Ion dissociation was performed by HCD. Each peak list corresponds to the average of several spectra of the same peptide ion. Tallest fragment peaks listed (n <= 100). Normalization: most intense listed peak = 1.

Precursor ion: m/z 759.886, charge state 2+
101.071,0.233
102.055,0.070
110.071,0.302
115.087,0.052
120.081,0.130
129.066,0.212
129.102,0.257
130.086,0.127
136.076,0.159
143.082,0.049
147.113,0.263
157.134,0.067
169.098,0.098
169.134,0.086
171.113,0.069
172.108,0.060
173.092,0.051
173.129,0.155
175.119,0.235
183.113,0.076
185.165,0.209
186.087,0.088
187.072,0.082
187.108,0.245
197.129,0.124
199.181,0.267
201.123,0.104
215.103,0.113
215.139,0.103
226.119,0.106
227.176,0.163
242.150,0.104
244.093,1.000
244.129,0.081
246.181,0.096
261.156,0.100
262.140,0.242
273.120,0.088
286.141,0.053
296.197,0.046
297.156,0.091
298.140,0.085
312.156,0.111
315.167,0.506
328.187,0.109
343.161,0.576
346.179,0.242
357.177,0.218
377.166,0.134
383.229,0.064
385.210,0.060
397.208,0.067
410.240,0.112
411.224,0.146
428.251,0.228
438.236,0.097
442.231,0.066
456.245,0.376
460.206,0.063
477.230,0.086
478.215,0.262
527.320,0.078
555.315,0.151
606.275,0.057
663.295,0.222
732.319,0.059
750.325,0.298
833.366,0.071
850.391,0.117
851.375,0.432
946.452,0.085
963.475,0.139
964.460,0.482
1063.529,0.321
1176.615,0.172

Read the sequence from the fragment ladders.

With m/z 759.886 and charge 2+, the precursor has a neutral mass of 1517.757 Da.

y-ion series, C-terminus onward, starting at 19.018 (water plus a proton):
y1 147.113: +128.095 = K
y2 262.140: +115.027 = a gap consistent with D
y3 377.166: +115.026 = D
y4 478.215: +101.049 = T
y5 606.275: +128.060 = Q
y6 663.295: +57.020 = G
y7 750.325: +87.030 = S
y8 851.375: +101.050 = T
y9 964.460: +113.085 = L/I
y10 1063.529: +99.069 = V
y11 1176.615: +113.086 = L/I
From the last y ion up to MH+: 342.15 = an unread stretch

Series: b; read from: N-terminus; start: a proton (1.007):
b 129.066: +128.059 = maybe Q, or A + G; order not shown
b 244.093: +115.027 = D
b 343.161: +99.068 = V
b 456.245: +113.084 = L/I
b 555.315: +99.070 = V

The steps fix [gap 128.059]DVLVLTSGQTD[gap 115.027]K, where a mass stands for residues that they leave open. Mass does not tell L from I, so L stands for either.

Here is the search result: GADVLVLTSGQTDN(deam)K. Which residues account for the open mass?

- GA: calculated 128.059, observed 128.059
- N(deam): calculated 115.027, observed 115.027
The peptide's calculated mass is 1517.757 Da.

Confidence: 99%
Assignments: b3 = 244.09; b4 = 343.16; a4 = 315.17; y9 = 964.46; y8 = 851.38; b5 = 456.25; y10 = 1063.53; y7 = 750.33; y1 = 147.11; y4 = 478.22; y1-18 = 129.10; int. DV-28 = 187.11; y2 = 262.14; a2 = 101.07; a5 = 428.25; y6 = 663.30; b2 = 129.07; y11 = 1176.62; b6 = 555.32; y3 = 377.17; y1-17 = 130.09; int. LT-18 = 197.13; int. DV = 215.10; int. DVL = 328.19; int. LT = 215.14; b5-18 = 438.24; int. SGQ = 273.12; int. GQ = 186.09; y9-18 = 946.45; int. AD = 187.07; y2-18 = 244.13; a6 = 527.32; y8-18 = 833.37; y4-18 = 460.21; y7-18 = 732.32; y5 = 606.28; int. ADV = 286.14